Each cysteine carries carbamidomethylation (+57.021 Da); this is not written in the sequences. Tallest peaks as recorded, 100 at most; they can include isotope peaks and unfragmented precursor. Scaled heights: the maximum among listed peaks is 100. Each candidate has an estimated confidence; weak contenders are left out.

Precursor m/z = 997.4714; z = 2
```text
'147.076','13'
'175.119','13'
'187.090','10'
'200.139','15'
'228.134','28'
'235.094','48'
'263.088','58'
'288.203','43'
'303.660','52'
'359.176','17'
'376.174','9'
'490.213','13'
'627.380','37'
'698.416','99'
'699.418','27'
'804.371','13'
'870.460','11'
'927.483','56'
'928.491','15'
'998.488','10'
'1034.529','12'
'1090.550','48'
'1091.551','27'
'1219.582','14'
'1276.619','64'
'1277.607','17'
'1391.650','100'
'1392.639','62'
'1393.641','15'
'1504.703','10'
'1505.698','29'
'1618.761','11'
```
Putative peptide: MMINLDGEYGGDAPIELR (99%)
PTMs: none
Formula: C85H136N22O29S2
Mass error: -0.1 ppm
Explained intensity: 77%
Cleavages seen: 13 of 17
From protein: Diacylglycerol kinase (IGS65_001005, A0AAX1K3L6)
Location: 277-294
Taxon: Streptococcus mutans
Annotated peaks:
175.12  y1
200.14  internal IN-28
228.13  internal IN
235.09  a2
263.09  b2
288.20  y2
359.18  internal MIN
376.17  b3
490.21  b4
627.38  y5
698.42  y6
699.42  y6 isotope
870.46  y8
927.48  y9
928.49  y9 isotope
1090.55  y10
1091.55  y10 isotope
1219.58  y11
1276.62  y12
1391.65  y13
1504.70  y14
1618.76  y15

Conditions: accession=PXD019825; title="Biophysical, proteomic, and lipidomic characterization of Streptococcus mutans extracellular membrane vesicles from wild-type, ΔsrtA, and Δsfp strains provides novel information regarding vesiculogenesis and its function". Sampled organism(s): Streptococcus mutans serotype C. The sample: material: cytoplasmic membrane; medium: Terleckyj defined medium; genotype: wild type. Cleaved with trypsin. Source instrument: Q Exactive HF.